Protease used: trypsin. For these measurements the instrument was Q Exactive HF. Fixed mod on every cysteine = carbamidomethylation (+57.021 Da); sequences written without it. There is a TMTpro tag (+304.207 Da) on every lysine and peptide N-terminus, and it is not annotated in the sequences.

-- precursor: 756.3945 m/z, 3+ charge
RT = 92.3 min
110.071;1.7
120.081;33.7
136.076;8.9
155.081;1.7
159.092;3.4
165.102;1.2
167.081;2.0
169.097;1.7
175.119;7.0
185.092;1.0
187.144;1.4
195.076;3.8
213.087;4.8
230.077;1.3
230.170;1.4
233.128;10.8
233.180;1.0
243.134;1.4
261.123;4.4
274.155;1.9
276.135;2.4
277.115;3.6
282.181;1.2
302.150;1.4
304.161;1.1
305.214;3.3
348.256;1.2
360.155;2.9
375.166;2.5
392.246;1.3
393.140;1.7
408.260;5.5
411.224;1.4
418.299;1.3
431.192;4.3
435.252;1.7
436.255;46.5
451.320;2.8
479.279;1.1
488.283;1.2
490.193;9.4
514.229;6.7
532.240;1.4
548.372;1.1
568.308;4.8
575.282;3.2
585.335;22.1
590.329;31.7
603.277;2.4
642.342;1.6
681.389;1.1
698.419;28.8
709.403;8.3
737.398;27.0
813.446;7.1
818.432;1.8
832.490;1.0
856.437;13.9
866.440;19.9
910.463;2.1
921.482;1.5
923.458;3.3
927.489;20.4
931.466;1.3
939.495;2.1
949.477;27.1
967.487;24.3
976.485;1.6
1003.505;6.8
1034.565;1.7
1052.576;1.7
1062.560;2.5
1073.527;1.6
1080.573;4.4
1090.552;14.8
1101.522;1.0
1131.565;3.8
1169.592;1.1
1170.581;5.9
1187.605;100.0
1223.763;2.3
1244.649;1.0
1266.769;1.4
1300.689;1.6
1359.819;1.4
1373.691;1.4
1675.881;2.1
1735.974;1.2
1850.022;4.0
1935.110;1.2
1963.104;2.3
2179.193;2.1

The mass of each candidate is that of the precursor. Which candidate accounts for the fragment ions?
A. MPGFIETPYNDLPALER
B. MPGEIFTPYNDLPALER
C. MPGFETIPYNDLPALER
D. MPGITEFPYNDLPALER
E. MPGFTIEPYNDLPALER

Pick C, MPGFETIPYNDLPALER. Matches (b and y ions) = 13 for A, 12 for B, 16 for C, 12 for D and 13 for E.

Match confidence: 0.99
What each peak is: 120.081 [Imm-F]; 136.076 [Imm-Y]; 155.081 [internal PG]; 169.097 [internal PA]; 175.119 [y1]; 230.077 [internal ND]; 233.128 [internal PY-CO]; 243.134 [internal LE]; 261.123 [internal PY]; 282.181 [internal LPA]; 302.150 [internal PGF]; 304.161 [y2]; 305.214 [whole tag]; 375.166 [internal PYN]; 393.140 [internal YND]; 408.260 [a1]; 411.224 [internal PALE]; 431.192 [internal PGFE]; 436.255 [b1]; 488.283 [y4]; 490.193 [internal PYND]; 532.240 [internal PGFET]; 568.308 [y5-NH3]; 585.335 [y5]; 590.329 [b3]; 603.277 [internal PYNDL]; 681.389 [y6-NH3]; 698.419 [y6]; 709.403 [a4]; 737.398 [b4]; 813.446 [y7]; 866.440 [b5]; 910.463 [y8-NH3]; 927.489 [y8]; 939.495 [a6]; 949.477 [b6-H2O]; 967.487 [b6]; 1052.576 [a7]; 1062.560 [b7-H2O]; 1073.527 [y9-NH3]; 1080.573 [b7]; 1090.552 [y9]; 1169.592 [y10-H2O]; 1170.581 [y10-NH3]; 1187.605 [y10]; 1300.689 [y11]